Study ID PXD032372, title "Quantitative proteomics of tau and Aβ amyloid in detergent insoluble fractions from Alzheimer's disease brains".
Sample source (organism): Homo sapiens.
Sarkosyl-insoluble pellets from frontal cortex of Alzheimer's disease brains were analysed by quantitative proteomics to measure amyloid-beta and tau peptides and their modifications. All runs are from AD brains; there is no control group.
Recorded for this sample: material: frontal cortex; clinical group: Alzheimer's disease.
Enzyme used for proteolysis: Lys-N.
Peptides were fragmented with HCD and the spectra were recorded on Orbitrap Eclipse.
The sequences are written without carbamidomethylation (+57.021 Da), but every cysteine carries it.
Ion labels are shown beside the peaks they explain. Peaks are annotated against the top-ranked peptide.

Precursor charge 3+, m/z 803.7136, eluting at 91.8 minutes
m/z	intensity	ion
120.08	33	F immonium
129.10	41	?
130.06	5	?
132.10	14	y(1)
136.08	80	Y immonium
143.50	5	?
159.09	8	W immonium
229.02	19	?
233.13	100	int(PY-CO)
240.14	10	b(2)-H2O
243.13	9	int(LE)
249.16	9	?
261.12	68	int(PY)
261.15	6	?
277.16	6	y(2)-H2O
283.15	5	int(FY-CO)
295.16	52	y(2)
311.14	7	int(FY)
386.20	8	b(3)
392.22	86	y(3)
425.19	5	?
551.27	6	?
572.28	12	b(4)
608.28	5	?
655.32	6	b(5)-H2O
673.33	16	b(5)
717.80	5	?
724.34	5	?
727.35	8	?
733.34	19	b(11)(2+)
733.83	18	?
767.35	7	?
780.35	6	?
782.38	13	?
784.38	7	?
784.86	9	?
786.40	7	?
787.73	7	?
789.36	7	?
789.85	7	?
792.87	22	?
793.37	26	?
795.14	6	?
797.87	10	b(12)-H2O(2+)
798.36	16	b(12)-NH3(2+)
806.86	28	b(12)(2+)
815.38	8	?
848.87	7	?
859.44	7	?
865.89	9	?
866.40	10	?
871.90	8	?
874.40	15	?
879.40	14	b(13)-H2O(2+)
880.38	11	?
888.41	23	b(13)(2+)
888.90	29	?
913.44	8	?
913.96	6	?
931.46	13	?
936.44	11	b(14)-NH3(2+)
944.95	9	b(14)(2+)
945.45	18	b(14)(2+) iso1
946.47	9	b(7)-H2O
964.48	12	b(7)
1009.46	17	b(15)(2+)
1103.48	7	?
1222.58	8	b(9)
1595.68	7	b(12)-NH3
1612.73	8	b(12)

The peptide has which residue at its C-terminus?
The residue is leucine or isoleucine (L/I).

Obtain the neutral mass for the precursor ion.
M = (m/z − 1.00728) × 3 = 2408.119 Da.

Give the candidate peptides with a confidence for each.
KEQWTKYEEENFYLEPYL [99%]

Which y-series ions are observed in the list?
y1, y2 and y3.

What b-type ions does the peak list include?
b3, b4, b5, b7, b9, b11, b12, b13, b14 and b15.

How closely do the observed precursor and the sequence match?
By calculation the m/z is 803.7144, which means an error of -0.9 ppm.

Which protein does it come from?
Cytochrome b-c1 complex subunit 7 (UQCRB, P14927), residues 78 to 95.